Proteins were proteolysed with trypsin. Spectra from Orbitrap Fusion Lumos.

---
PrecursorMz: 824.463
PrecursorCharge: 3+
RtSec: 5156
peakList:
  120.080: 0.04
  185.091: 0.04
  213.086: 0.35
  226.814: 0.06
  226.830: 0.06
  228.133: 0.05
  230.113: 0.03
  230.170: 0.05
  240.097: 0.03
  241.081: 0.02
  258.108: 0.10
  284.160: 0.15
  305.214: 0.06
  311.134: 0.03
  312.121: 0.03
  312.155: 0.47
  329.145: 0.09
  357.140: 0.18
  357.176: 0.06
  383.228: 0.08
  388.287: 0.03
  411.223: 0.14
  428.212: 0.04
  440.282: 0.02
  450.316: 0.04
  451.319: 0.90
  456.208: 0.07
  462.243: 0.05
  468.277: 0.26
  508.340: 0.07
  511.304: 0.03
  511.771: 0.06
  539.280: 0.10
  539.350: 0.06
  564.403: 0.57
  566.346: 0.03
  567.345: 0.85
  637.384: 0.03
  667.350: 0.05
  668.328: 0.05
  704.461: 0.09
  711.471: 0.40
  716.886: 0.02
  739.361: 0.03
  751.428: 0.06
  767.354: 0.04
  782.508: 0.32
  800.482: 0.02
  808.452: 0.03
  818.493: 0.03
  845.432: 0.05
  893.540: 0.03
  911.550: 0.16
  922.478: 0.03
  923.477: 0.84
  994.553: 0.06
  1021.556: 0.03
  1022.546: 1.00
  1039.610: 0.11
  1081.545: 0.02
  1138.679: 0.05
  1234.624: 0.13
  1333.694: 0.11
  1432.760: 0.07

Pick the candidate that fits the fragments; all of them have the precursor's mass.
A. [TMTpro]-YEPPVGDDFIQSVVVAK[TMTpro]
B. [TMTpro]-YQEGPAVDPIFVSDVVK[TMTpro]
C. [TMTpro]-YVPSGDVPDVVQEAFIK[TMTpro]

Option: C; peptide: [TMTpro]-YVPSGDVPDVVQEAFIK[TMTpro].

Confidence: high
Ions assigned: [(120.080, "imm F"), (185.091, "int PS"), (213.086, "int PD"), (228.133, "int VQ"), (230.113, "int QE-CO"), (240.097, "int QE-H2O"), (258.108, "int QE"), (284.160, "int VPS"), (305.214, "tag ion"), (311.134, "int QEA-H2O"), (312.155, "int DVP"), (329.145, "int QEA"), (357.140, "int PSGD"), (357.176, "int VQE"), (411.223, "int VPDV"), (428.212, "int VQEA"), (440.282, "a1"), (451.319, "y1"), (456.208, "int PSGDV"), (468.277, "b1"), (511.304, "y6-H2O 2+"), (539.280, "int PDVVQ"), (539.350, "a2"), (564.403, "y2"), (567.345, "b2"), (668.328, "int PDVVQE"), (711.471, "y3"), (751.428, "b4"), (782.508, "y4"), (808.452, "b5"), (893.540, "y5-H2O"), (911.550, "y5"), (923.477, "b6"), (994.553, "a7"), (1022.546, "b7"), (1039.610, "y6"), (1138.679, "y7"), (1234.624, "b9"), (1333.694, "b10"), (1432.760, "b11")]